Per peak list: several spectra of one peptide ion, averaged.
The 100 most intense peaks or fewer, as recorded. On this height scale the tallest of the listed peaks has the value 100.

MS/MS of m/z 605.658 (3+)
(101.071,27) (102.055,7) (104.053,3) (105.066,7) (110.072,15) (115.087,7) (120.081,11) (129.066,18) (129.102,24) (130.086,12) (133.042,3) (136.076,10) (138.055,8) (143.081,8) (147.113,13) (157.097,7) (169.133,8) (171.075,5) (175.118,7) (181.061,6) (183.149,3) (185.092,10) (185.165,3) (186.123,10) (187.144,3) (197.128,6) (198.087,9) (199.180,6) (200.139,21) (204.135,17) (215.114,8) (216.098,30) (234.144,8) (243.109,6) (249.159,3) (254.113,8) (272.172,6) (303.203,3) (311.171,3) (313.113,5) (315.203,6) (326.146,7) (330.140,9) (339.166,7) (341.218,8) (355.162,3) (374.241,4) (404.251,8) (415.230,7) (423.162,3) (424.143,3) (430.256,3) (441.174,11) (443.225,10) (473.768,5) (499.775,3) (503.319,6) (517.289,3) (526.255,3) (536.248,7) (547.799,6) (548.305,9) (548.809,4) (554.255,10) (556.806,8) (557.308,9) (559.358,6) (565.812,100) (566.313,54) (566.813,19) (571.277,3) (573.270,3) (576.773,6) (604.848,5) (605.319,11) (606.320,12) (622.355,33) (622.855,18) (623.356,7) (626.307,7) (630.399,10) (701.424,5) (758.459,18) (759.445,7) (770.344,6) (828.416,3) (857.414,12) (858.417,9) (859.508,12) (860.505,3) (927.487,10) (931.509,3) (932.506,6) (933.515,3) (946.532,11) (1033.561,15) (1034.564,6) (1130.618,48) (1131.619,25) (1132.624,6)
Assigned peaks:
ion	m/z
y1	147.113
y2	204.135
y3	303.203
y4	374.241
y8	759.445
b2	129.066
b3	216.098
b6	571.277
y1-H2O	129.102
y1-NH3	130.086
y2-H2O	186.123
b3-H2O	198.087
b4-H2O	326.146
b5-NH3	441.174
b6-NH3	554.255
a2	101.071
int(SQN)	330.140
int(NII)	341.218
int(SQNI)	443.225
Suggested sequence: GASQNIIPSSTGAAK[Carboxymethyl]AVGK 99%
Modified residues: carboxymethylation on K15
Calculated mass: 1813.9534 Da
Intensity explained: 22%
Cleavages seen: 8 of 18
Protein match: Glyceraldehyde-3-phosphate dehydrogenase A (gapA, P0A9B2)
Position in protein: 199-217
Taxon: Escherichia coli

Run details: Derived from Escherichia coli. The technique used to fragment the peptides was HCD.